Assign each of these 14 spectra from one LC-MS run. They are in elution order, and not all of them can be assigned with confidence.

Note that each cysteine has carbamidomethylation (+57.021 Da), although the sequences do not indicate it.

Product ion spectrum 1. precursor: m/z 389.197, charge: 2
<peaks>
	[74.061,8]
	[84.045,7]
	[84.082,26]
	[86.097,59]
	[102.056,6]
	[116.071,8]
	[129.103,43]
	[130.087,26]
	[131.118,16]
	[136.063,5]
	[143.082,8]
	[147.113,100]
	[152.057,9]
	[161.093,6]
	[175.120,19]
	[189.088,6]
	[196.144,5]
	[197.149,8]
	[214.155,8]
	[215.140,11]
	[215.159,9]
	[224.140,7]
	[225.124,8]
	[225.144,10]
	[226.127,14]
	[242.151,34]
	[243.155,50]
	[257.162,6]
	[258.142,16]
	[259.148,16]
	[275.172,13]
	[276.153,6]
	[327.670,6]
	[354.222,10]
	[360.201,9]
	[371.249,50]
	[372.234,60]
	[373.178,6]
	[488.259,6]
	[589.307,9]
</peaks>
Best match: STTQANR
Reliability: fairly confident, 90%
PTMs: none
Chemical formula: C29H52N12O13
Share of listed intensity explained: 10%
Ions assigned: T immonium 74.061, Q-NH3 immonium 84.045, a2 161.093, y1 175.120, b2 189.088, y3 360.201, y4 488.259, y5 589.307

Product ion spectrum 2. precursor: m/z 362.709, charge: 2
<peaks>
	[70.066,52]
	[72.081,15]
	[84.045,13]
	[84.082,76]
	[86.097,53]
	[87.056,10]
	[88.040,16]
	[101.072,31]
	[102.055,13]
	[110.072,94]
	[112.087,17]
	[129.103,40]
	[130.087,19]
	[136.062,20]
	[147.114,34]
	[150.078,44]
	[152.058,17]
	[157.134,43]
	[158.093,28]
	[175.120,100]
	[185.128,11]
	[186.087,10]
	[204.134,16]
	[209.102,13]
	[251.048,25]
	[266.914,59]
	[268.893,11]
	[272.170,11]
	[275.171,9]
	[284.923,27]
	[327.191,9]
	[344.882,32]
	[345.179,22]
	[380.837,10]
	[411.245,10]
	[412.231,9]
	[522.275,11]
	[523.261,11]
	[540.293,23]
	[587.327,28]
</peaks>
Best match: ALQHAGK
Reliability: confident, 99%
PTMs: none
Chemical formula: C31H53N11O9
Share of listed intensity explained: 45%
Ions assigned: Q-NH3 immonium 84.045, K-NH3 immonium 84.082, L/I immonium 86.097, Q immonium 101.072, H immonium 110.072, y1-H2O 129.103, y1-NH3 130.087, y1 147.114, a2 157.134, b2 185.128, y2 204.134, y3 275.171, y6^2+ 327.191, y4 412.231, y5-NH3 523.261, y5 540.293

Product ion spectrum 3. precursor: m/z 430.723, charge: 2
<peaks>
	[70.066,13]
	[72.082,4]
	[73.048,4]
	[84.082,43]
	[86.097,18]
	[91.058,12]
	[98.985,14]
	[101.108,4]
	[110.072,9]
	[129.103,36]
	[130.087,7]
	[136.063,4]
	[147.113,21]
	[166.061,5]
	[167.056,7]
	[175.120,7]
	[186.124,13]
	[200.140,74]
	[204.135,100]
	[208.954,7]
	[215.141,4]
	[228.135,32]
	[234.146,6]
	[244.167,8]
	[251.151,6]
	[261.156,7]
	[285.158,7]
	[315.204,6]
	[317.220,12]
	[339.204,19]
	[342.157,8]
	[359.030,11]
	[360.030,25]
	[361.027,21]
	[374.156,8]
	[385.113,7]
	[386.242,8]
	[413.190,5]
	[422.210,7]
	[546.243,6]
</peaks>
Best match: KEEETPK
Reliability: tentative, 55%
Lower-ranked matches: other, tentative, 45%
Ions assigned: P immonium 70.066, K-NH3 immonium 84.082, a1 101.108, y1-H2O 129.103, y1-NH3 130.087, y1 147.113, y2 244.167, precursor-NH3^2+ 422.210

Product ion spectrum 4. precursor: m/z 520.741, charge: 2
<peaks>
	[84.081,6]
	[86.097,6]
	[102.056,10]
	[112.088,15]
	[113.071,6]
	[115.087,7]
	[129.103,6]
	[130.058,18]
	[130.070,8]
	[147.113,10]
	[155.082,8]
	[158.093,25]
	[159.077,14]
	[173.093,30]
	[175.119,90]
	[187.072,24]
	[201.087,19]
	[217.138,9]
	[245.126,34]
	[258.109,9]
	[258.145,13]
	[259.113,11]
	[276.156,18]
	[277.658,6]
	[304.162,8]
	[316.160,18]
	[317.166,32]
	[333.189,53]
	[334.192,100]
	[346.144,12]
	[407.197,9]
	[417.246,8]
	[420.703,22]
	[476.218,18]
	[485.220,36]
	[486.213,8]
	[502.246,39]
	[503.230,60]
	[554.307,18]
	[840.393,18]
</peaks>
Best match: AEGNDHIER
Reliability: confident, 99%
PTMs: none
Chemical formula: C41H65N15O17
Share of listed intensity explained: 39%
Ions assigned: L/I immonium 86.097, E immonium 102.056, R-NH3 immonium 112.088, y1-NH3 158.093, a2 173.093, y1 175.119, b2 201.087, b3 258.109, y4^2+ 277.658, y2 304.162, y3 417.246, y7^2+ 420.703, y8-H2O^2+ 476.218, y8^2+ 485.220, y4 554.307, y7 840.393

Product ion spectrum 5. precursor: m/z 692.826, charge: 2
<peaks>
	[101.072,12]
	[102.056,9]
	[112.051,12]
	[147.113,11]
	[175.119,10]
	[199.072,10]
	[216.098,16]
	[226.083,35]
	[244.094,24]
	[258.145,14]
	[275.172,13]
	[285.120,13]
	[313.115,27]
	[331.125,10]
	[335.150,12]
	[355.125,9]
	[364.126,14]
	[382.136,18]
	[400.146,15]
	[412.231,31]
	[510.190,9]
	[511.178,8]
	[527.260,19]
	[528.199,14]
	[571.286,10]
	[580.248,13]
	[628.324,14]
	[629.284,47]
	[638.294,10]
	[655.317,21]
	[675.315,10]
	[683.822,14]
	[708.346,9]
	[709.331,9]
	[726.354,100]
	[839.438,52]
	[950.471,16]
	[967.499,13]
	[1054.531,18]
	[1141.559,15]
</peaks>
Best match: ENSSQIAQDHQK
Reliability: confident, 99%
PTMs: none
Chemical formula: C55H89N19O23
Share of listed intensity explained: 71%
Ions assigned: Q immonium 101.072, a1 102.056, y1 147.113, a2 216.098, b2-H2O 226.083, b2 244.094, y2-NH3 258.145, y2 275.172, b3-H2O 313.115, b3 331.125, b4-H2O 400.146, y3 412.231, y4 527.260, y10^2+ 571.286, y5-NH3 638.294, y5 655.317, precursor-H2O^2+ 683.822, y6-H2O 708.346, y6-NH3 709.331, y6 726.354, y7 839.438, y8-NH3 950.471, y8 967.499, y9 1054.531, y10 1141.559

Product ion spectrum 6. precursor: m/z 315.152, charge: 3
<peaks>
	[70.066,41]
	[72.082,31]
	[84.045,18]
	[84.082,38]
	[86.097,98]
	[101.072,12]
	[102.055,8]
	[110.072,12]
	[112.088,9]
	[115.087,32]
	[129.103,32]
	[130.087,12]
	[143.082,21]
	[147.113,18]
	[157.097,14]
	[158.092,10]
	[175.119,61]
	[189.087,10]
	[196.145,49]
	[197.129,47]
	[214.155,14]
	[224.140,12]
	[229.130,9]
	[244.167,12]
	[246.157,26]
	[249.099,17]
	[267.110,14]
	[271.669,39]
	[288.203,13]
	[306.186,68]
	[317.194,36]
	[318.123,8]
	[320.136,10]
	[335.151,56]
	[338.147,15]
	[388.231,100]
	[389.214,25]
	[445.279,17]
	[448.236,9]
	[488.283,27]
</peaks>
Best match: EHAASLCR
Reliability: confident, 99%
PTMs: only the fixed ones
Chemical formula: C37H62N14O13S
Share of listed intensity explained: 31%
Ions assigned: E-H2O immonium 84.045, L/I immonium 86.097, a1 102.055, H immonium 110.072, R-NH3 immonium 112.088, y1-NH3 158.092, y1 175.119, b2-H2O 249.099, b2 267.110, y2-NH3 318.123, b3-H2O 320.136, y2 335.151, b3 338.147, y3 448.236

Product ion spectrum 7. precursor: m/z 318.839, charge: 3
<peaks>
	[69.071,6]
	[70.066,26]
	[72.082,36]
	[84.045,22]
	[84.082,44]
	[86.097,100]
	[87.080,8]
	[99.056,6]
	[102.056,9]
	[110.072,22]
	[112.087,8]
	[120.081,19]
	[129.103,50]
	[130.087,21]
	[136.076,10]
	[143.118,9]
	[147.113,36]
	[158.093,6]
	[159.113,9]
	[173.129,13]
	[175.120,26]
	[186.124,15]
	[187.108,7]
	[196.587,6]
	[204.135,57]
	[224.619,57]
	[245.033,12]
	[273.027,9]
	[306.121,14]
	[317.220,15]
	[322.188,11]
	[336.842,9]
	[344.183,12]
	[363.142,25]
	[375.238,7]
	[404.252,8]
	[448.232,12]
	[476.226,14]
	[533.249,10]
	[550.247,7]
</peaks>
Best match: EGHGLGSLGK
Reliability: fairly confident, 90%
PTMs: none
Chemical formula: C40H67N13O14
Share of listed intensity explained: 60%
Ions assigned: E-H2O immonium 84.045, K-NH3 immonium 84.082, L/I immonium 86.097, a1 102.056, H immonium 110.072, y1-H2O 129.103, y1-NH3 130.087, y1 147.113, y3^2+ 159.113, y2-H2O 186.124, y2-NH3 187.108, y2 204.135, b3-H2O 306.121, y3 317.220, b4-H2O 363.142, y4 404.252, b5-H2O 476.226, b6-H2O 533.249

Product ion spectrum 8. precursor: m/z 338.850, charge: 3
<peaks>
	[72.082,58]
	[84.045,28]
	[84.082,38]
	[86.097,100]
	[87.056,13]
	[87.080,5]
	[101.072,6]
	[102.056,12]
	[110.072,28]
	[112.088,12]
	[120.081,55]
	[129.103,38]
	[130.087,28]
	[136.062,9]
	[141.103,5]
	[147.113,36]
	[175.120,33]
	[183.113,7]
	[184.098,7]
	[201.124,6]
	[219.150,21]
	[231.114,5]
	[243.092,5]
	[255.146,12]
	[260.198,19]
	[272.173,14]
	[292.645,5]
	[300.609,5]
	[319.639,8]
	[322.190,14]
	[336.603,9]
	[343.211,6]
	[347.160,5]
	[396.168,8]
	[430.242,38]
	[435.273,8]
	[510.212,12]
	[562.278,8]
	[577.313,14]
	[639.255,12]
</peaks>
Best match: QFHNEVLK
Reliability: fairly confident, 90%
PTMs: none
Chemical formula: C46H71N13O13
Share of listed intensity explained: 66%
Ions assigned: V immonium 72.082, E-H2O immonium 84.045, K-NH3 immonium 84.082, L/I immonium 86.097, N immonium 87.056, a1 101.072, E immonium 102.056, H immonium 110.072, F immonium 120.081, y1-H2O 129.103, y1-NH3 130.087, y1 147.113, y2 260.198, b5-H2O^2+ 319.639, b3-NH3 396.168, b4-NH3 510.212, b5-NH3 639.255

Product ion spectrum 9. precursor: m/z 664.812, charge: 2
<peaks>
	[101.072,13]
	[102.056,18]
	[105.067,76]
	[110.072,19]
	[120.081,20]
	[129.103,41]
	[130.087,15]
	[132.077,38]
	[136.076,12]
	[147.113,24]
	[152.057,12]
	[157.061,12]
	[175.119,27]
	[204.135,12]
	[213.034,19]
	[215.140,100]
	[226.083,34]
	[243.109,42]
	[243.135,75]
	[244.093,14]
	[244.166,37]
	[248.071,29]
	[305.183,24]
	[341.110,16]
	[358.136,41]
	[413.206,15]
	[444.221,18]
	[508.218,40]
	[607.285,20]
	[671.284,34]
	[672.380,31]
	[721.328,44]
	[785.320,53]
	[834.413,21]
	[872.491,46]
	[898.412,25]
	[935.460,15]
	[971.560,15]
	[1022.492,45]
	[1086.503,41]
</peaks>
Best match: LESTLNYGM[Oxidation]ER
Reliability: confident, 99%
PTMs: oxidation on M9
Chemical formula: C55H89N15O21S
Share of listed intensity explained: 46%
Ions assigned: E immonium 102.056, Y immonium 136.076, y1 175.119, a2 215.140, b2 243.135, b4-H2O 413.206, y4-CH4SO 444.221, y4 508.218, y5-CH4SO 607.285, y5 671.284, y6-CH4SO 721.328, y6 785.320, y7-CH4SO 834.413, y7 898.412, y8-CH4SO 935.460, y9-CH4SO 1022.492

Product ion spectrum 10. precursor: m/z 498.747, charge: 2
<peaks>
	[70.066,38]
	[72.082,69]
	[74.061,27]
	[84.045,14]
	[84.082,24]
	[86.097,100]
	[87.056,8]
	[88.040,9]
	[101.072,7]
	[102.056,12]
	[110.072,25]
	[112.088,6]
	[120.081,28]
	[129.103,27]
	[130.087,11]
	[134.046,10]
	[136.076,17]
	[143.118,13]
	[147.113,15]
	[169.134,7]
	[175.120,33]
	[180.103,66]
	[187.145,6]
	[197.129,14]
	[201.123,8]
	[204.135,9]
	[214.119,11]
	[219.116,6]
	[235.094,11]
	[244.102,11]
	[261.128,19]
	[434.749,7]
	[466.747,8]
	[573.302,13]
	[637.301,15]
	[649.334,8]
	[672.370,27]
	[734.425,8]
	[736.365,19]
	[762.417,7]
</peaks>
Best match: LM[Oxidation]VSM[Oxidation]LDR
Reliability: fairly confident, 90%
PTMs: oxidation on M2 and oxidation on M5
Chemical formula: C40H73N11O14S2
Share of listed intensity explained: 43%
Ions assigned: V immonium 72.082, L/I immonium 86.097, D immonium 88.040, R-NH3 immonium 112.088, y1 175.120, b2-CH4SO 197.129, b2 261.128, precursor-CH4SO^2+ 466.747, y5-CH4SO 573.302, y5 637.301, y6-CH4SO 672.370, y6 736.365

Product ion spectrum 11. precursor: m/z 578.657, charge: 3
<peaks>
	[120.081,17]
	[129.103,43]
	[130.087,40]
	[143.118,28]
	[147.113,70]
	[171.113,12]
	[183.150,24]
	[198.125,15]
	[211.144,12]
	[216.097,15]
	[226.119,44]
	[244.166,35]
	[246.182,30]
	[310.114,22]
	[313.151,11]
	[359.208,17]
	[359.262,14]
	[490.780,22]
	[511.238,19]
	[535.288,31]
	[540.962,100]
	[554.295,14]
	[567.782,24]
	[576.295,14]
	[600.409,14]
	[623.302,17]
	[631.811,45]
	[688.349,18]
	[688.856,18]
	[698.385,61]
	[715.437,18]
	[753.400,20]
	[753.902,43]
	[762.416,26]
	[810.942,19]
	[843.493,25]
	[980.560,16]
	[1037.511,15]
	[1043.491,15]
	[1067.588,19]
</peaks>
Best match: LPQSQLSHQDLQLVK
Reliability: confident, 99%
PTMs: none
Chemical formula: C76H128N22O24
Share of listed intensity explained: 74%
Ions assigned: y1-H2O 129.103, y1-NH3 130.087, y1 147.113, a2 183.150, int PQ-CO 198.125, b2 211.144, int QS 216.097, int PQ 226.119, y4^2+ 244.166, y2 246.182, int PQS 313.151, y3 359.262, y8^2+ 490.780, y14^3+ 540.962, b5 554.295, b10^2+ 567.782, y5 600.409, b12^2+ 688.349, b12^2+ 13C 688.856, y12^2+ 698.385, y6 715.437, y13-NH3^2+ 753.902, y13^2+ 762.416, y14^2+ 810.942, y7 843.493, y8 980.560, y9 1067.588

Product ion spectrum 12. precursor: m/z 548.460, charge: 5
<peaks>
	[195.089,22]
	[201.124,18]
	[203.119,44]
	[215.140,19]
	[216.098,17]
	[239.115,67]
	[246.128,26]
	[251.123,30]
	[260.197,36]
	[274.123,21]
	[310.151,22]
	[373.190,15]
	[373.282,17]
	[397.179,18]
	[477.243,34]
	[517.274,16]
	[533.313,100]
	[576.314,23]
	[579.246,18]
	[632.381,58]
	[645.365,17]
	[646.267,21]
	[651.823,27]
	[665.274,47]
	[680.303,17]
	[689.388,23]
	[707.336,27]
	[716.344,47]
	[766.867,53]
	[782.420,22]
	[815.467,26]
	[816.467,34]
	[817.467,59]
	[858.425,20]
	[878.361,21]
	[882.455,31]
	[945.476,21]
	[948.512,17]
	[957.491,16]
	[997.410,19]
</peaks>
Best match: THASPADLCHYHSQESDGLVCLLK
Reliability: fairly confident, 90%
PTMs: only the fixed ones
Chemical formula: C116H180N34O39S2
Share of listed intensity explained: 37%
Ions assigned: b2 239.115, y2 260.197, b3 310.151, int LVC 373.190, y3 373.282, b4 397.179, y4 533.313, y5 632.381, b17^3+ 646.267, b18^3+ 665.274, b7 680.303, b18^2+ 997.410

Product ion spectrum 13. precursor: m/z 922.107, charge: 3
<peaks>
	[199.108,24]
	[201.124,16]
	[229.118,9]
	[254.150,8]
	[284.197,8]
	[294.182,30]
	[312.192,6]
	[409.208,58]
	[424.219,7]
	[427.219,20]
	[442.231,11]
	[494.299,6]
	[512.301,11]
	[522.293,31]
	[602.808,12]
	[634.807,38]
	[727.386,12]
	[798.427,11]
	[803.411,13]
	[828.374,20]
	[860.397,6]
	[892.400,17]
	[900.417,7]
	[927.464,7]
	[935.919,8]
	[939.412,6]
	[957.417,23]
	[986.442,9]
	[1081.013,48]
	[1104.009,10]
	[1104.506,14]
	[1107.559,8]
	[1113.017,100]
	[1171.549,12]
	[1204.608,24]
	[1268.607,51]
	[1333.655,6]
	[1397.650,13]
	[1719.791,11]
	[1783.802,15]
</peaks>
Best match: DLPTIPGVTSPSSDEPPM[Oxidation]EASQSHLR
Reliability: confident, 99%
PTMs: oxidation on M18
Chemical formula: C116H186N32O44S
Share of listed intensity explained: 88%
Ions assigned: int PT 199.108, a2 201.124, b2 229.118, int PGV 254.150, int LPT-H2O 294.182, int LPT 312.192, b4-H2O 409.208, b4 427.219, int PGVTS 442.231, y4 512.301, b5-H2O 522.293, y11-CH4SO^2+ 602.808, y11^2+ 634.807, y6 727.386, y7 798.427, y16-CH4SO^2+ 860.397, y16^2+ 892.400, y8 927.464, y17^2+ 935.919, y18^2+ 986.442, y21-CH4SO^2+ 1081.013, y21-H2O^2+ 1104.009, y21-NH3^2+ 1104.506, y10-CH4SO 1107.559, y21^2+ 1113.017, y10 1171.549, y11-CH4SO 1204.608, y11 1268.607, y12-CH4SO 1333.655, y12 1397.650, y16-CH4SO 1719.791, y16 1783.802

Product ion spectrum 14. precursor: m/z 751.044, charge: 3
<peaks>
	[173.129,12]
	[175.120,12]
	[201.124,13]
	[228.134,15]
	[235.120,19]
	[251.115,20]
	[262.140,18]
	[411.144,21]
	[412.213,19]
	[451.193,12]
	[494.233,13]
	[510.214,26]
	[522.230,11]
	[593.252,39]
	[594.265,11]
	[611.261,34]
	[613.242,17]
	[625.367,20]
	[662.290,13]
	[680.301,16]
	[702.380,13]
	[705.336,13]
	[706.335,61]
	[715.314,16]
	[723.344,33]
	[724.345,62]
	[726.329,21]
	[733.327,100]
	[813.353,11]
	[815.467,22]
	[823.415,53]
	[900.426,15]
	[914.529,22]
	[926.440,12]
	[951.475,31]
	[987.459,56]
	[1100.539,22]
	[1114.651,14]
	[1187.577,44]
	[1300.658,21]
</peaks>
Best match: [Acetyl]-AHCVTLVQLSISCDHLIDK
Reliability: confident, 99%
PTMs: acetylation on the N-terminus
Chemical formula: C96H159N27O31S2
Share of listed intensity explained: 61%
Ions assigned: int VT-CO 173.129, int VT 201.124, int VQ 228.134, b2 251.115, y2 262.140, b3 411.144, b7^2+ 412.213, y8^2+ 494.233, b4 510.214, b5-H2O 593.252, b5 611.261, y5 625.367, b6-H2O 706.335, b6 724.345, b7 823.415, y7 900.426, b8 951.475, y8 987.459, y9 1100.539, y10 1187.577, y11 1300.658

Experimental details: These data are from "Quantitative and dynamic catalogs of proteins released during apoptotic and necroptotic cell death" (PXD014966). Origin (species): Homo sapiens. Sample conditions: time: 3 h; method: label-free. Proteins were subjected to digestion with trypsin. The fragments were produced by HCD.